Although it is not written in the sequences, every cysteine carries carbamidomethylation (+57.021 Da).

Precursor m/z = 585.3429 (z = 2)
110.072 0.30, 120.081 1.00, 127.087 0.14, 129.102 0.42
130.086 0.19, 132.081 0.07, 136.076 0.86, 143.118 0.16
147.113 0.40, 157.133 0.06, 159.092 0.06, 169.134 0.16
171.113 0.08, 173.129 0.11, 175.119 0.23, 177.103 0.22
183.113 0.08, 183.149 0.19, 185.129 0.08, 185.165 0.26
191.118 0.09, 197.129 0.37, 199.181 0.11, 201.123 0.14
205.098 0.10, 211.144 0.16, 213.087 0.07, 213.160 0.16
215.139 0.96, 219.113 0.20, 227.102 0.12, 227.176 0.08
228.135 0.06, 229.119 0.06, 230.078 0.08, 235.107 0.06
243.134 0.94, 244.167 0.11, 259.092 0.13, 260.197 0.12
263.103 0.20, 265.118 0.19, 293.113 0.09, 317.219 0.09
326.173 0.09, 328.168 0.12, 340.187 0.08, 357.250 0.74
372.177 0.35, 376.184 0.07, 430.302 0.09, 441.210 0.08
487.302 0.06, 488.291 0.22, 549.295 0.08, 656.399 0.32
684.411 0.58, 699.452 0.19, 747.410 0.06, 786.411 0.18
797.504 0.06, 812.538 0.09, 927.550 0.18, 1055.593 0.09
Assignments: a2 (215.139) | b2 (243.134) | y1-H2O (129.102) | y1 (147.113) | y6 (656.399) | y1-NH3 (130.086) | y9 (927.550) | y2 (260.197) | y3 (317.219) | y4 (430.302) | internal LPE (340.187)
Candidate: IEASLPEIGLK (confidence 0.99)
Modifications: none; Elemental formula: C53H92N12O17

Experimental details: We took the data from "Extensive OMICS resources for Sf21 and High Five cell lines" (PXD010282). Species in the dataset: Spodoptera frugiperda and Trichoplusia ni. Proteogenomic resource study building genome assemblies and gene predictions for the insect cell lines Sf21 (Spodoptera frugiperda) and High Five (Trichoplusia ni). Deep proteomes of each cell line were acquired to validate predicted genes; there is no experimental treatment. Recorded for this sample: strain: Sf21; material: cells; extract: tryptic peptides, high pH reversed-phase prefractionated; method: MaxQuant Andromeda peak list, HCD FTMS. Enzyme: trypsin. Fragments with a clear isotope pattern were recalculated as singly charged ions.